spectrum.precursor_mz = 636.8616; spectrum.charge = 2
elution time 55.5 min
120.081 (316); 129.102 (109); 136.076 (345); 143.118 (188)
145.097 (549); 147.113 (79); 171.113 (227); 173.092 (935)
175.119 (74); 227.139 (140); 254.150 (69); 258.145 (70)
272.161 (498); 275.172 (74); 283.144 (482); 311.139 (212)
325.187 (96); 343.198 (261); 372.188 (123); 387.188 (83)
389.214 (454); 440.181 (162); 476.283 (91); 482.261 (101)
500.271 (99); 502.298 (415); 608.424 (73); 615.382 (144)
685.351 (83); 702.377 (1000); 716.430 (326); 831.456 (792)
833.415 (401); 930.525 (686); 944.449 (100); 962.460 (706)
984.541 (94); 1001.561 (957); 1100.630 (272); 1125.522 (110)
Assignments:
- 147.113: y1
- 275.172: y2
- 389.214: y3
- 502.298: y4
- 615.382: y5
- 716.430: y6
- 831.456: y7
- 930.525: y8
- 1001.561: y9
- 1100.630: y10
- 173.092: b2
- 272.161: b3
- 343.198: b4
- 129.102: y1-18
- 258.145: y2-17
- 372.188: y3-17
- 984.541: y9-17
- 254.150: b3-18
- 325.187: b4-18
- 145.097: a2
- 143.118: AV-28 internal
- 171.113: AV internal
- 387.188: AVDT internal
Plausible peptides:
1) TAVAVDTIINQK - 99%
Mods: none | Molecular formula: C55H97N15O19 | Error: +0.1 ppm | Backbone bonds with an ion: 10 of 11 | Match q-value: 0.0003 | Precursor neutral mass: 1271.709 Da | Residues whose order the peaks leave open: T1-A2

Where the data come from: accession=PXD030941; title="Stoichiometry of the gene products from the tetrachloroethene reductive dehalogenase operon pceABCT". Enzyme: trypsin. Instrument used: Orbitrap Exploris 480.